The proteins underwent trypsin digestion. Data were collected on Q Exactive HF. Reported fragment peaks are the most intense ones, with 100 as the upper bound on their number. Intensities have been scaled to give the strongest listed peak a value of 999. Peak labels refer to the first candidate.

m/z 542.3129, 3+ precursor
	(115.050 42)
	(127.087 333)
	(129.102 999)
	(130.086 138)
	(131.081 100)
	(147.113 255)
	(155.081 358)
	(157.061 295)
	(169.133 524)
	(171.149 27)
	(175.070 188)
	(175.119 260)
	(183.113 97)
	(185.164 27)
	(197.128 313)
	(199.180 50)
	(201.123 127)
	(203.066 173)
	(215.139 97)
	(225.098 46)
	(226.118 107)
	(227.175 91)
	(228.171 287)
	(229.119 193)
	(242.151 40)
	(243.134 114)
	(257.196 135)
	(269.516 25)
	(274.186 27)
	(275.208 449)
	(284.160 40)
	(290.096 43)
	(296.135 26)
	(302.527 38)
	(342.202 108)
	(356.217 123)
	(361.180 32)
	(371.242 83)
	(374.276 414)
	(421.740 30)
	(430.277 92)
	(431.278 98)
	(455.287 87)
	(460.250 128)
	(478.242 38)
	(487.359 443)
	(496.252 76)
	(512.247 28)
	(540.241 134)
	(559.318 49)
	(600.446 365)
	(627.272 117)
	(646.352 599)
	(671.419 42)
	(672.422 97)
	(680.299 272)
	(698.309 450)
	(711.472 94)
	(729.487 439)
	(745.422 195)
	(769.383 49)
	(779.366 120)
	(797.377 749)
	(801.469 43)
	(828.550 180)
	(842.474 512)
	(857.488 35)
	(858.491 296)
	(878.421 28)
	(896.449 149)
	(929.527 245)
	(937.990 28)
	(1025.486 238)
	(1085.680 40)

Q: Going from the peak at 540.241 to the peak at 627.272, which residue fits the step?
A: They sit 87.031 apart, and that matches serine (S) (residue mass 87.032).

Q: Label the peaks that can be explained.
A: 129.102 -> y1-H2O | 130.086 -> y1-NH3 | 147.113 -> y1 | 175.070 -> a2 | 183.113 -> internal-SL-H2O | 199.180 -> internal-II-CO | 201.123 -> internal-SL | 203.066 -> b2 | 215.139 -> internal-EI-CO | 225.098 -> internal-HS | 227.175 -> internal-II | 228.171 -> internal-VK | 229.119 -> internal-VE | 243.134 -> internal-EI | 257.196 -> y2-H2O | 275.208 -> y2 | 290.096 -> b3 | 296.135 -> internal-HSA | 342.202 -> internal-VEI | 356.217 -> internal-EII | 374.276 -> y3 | 455.287 -> internal-VEII | 487.359 -> y4 | 512.247 -> a5 | 540.241 -> b5 | 600.446 -> y5 | 627.272 -> b6 | 680.299 -> b7-H2O | 698.309 -> b7 | 711.472 -> y6-H2O | 729.487 -> y6 | 769.383 -> a8 | 779.366 -> b8-H2O | 797.377 -> b8 | 828.550 -> y7 | 896.449 -> b9 | 1025.486 -> b10 | 1085.680 -> y10

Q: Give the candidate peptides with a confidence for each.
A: SDSLHSAVVEIIVKK (confidence 99%)

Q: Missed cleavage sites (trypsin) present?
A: Total missed: 1 (after K14).

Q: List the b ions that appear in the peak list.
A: b2, b3, b5, b6, b7, b8, b9 and b10.